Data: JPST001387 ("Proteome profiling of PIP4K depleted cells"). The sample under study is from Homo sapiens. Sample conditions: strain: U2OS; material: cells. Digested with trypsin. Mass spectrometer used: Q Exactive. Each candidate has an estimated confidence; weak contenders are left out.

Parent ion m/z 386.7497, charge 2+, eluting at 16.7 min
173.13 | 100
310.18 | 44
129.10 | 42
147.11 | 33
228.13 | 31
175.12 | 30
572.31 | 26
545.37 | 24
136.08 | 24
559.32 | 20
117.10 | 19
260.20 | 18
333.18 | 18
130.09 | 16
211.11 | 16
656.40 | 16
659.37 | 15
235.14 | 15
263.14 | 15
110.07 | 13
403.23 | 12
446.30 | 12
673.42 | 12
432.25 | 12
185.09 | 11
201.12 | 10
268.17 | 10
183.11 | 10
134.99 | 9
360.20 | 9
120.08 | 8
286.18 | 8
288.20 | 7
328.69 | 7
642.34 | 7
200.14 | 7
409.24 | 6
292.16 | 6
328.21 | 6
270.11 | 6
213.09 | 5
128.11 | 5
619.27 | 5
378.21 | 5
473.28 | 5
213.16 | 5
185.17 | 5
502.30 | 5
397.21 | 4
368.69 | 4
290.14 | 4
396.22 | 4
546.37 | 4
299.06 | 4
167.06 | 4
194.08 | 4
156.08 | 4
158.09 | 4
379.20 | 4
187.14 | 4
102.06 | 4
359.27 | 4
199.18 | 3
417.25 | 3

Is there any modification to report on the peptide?
None.

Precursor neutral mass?
It comes to 771.485 Da, via (m/z − 1.00728) × 2.

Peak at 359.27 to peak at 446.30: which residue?
The step is 87.03; serine (S) has residue mass 87.03 and matches it.

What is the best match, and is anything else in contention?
{"VQVSVLK": "99%"}

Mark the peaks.
y1 147.11 | y2 260.20 | y3 359.27 | y4 446.30 | y6 673.42 | b2 228.13 | y1-H2O 129.10 | y1-NH3 130.09 | y6-NH3 656.40 | y6-H2O^2 328.21 | b2-NH3 211.11 | b3-NH3 310.18 | b4-H2O 396.22 | b4-NH3 397.21 | a2 200.14 | internal-VSV-H2O 268.17 | internal-VSV 286.18

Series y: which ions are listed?
y1, y2, y3, y4 and y6.

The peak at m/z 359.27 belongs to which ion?
The ion observed at m/z 359.27 is y3. It represents the last 3 residues (VLK), charge 1+.

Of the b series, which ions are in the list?
b2.